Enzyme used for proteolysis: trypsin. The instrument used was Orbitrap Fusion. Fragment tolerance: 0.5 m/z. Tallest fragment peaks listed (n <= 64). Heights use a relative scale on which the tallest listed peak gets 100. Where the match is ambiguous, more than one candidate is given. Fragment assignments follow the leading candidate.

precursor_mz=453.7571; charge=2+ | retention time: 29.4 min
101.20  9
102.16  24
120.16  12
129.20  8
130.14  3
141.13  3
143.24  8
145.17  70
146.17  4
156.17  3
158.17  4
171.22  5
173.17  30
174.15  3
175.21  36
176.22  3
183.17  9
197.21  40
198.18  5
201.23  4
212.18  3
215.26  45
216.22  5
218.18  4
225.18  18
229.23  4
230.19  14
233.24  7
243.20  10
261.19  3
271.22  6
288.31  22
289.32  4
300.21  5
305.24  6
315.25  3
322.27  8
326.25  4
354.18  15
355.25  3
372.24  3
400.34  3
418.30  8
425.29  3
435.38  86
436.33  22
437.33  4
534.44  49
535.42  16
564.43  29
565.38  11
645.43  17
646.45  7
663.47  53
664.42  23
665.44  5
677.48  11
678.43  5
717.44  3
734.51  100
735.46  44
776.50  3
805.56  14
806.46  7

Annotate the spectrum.
734.51 y(6)+; 435.38 y(3)+; 145.17 a(2)+; 735.46 y(6)+ M+1; 175.21 y(1)+; 173.17 b(2)+; 564.43 y(4)+; 436.33 y(3)+ M+1; 805.56 y(7)+; 230.19 b(3)+; 120.16 imm F; 677.48 y(5)+; 565.38 y(4)+ M+1; 322.27 y(2)+; 418.30 y(3)-NH3+; 806.46 y(7)+ M+1; 305.24 y(2)-NH3+; 678.43 y(5)+ M+1; 158.17 y(1)-NH3+; 212.18 b(3)-H2O+; 315.25 a(4)+; 717.44 y(6)-NH3+

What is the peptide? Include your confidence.
TAGLELFR - confident, 99%

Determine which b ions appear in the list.
b2 and b3.

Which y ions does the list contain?
y1, y2, y3, y4, y5, y6 and y7.

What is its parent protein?
Geranylgeranyl reductase (Nmar_1514, A9A4V6), residues 374 to 381.

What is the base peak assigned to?
m/z 734.51 corresponds to y(6)+, i.e. the last 6 residues (GLELFR), charge 1+.